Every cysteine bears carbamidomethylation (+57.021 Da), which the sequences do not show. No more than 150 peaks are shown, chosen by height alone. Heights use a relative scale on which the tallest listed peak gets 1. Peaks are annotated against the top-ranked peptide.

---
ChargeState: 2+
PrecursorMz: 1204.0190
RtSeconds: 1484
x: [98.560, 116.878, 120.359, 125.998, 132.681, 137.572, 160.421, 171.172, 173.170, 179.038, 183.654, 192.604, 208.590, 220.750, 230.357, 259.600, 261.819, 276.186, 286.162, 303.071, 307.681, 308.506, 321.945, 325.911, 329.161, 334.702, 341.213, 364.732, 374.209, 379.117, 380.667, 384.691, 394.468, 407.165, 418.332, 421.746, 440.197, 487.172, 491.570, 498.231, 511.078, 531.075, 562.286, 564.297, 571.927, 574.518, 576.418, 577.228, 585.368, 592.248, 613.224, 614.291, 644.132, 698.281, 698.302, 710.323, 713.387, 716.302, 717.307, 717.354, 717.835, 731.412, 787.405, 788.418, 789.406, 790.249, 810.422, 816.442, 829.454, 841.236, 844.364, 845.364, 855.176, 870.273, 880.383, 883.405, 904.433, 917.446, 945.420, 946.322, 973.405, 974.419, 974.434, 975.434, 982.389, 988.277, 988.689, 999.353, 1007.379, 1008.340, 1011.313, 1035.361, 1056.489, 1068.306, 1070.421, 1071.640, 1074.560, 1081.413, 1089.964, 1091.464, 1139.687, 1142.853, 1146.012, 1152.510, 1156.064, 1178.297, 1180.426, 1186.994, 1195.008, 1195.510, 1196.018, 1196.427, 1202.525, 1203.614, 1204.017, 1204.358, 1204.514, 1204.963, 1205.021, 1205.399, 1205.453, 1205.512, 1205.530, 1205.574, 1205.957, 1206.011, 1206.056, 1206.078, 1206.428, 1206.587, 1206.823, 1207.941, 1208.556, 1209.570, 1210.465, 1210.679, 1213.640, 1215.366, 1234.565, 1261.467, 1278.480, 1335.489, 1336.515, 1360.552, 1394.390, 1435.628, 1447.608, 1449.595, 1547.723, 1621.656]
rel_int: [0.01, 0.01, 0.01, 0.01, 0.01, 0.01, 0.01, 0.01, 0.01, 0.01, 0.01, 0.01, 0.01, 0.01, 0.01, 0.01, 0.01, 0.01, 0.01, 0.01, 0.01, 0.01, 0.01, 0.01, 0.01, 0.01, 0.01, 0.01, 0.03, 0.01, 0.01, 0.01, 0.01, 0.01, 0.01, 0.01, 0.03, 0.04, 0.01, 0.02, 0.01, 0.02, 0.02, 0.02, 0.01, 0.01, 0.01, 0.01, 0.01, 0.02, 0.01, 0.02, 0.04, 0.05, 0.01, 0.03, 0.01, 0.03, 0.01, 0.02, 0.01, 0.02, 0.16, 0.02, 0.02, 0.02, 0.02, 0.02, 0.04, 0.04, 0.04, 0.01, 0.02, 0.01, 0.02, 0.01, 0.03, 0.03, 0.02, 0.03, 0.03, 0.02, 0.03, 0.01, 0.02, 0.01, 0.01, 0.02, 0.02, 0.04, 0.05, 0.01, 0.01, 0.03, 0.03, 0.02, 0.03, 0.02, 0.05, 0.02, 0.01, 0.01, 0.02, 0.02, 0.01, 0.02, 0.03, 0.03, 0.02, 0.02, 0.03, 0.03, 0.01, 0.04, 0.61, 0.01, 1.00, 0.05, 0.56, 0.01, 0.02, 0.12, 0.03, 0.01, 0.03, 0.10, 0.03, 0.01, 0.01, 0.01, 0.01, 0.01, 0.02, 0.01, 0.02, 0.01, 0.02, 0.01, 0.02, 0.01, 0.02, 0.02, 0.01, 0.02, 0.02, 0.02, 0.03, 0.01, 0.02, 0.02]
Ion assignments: y5 (562.286) | y8 +PAG (787.405) | y22++ (1089.964) | b7 (716.302) | b9 +GA (844.364) | b10 +E (973.405) | b13 +DSC (1335.489) | b7-H2O (698.302) | b11-H2O (1070.421) | precursor-H2O++ (1195.008) | precursor++ (1204.017) | b7 13C (717.307) | b9 13C (845.364) | precursor-H2O++ 13C (1195.510) | precursor-H2O++ 13C2 (1196.018) | precursor++ 13C (1204.514) | precursor++ 13C2 (1205.021) | precursor++ 13C3 (1205.512)
ID: VEAEESAGAEDSCGLDPAGSQTAR
Match probability: 0.90
Modifications: only the fixed ones; Calculated mass: 2406.0241 Da; Matched intensity: 59%; Bond coverage: 7 of 23; Species: Homo sapiens

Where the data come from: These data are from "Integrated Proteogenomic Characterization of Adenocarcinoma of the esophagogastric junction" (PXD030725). Sample species: Homo sapiens. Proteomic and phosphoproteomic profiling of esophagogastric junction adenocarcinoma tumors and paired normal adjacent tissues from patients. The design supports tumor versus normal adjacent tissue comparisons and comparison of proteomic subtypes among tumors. Conditions of this sample: material: esophagogastric junction tissue. The protease used was trypsin. MS/MS acquired on autoflex.